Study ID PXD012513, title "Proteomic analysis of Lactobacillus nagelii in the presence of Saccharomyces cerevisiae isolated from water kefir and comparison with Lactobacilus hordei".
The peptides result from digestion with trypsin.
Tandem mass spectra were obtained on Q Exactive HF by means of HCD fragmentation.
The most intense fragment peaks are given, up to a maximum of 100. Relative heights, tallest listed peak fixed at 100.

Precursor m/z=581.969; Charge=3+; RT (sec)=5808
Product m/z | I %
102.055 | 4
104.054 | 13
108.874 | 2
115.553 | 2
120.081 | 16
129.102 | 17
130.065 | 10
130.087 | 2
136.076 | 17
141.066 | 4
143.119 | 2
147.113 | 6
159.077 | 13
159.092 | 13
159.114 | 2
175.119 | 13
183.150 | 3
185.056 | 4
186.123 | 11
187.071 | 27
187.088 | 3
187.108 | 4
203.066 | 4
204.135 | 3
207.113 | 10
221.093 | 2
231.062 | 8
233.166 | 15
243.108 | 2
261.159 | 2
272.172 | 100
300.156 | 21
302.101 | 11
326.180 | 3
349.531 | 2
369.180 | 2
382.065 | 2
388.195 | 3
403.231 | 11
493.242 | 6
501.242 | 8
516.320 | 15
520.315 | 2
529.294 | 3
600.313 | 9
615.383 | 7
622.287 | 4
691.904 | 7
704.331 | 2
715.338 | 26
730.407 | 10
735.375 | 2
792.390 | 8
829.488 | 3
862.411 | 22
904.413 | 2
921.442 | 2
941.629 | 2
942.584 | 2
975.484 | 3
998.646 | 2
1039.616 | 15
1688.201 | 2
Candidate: DDMGTGKPIVDVILDR
How sure: very strong
Other contenders: none
Monoisotopic mass: 1742.8873 Da
Matched intensity: 20%
Cleavages seen: 9 of 15
Species: Liquorilactobacillus hordei
Observed mass: 1742.885 Da
Identified fragments: {"175.119": "y1", "403.231": "y3", "516.320": "y4", "615.383": "y5", "730.407": "y6", "829.488": "y7", "1039.616": "y9", "520.315": "y9(2+)", "691.904": "y13(2+)", "231.062": "b2", "203.066": "a2", "104.054": "immonium M"}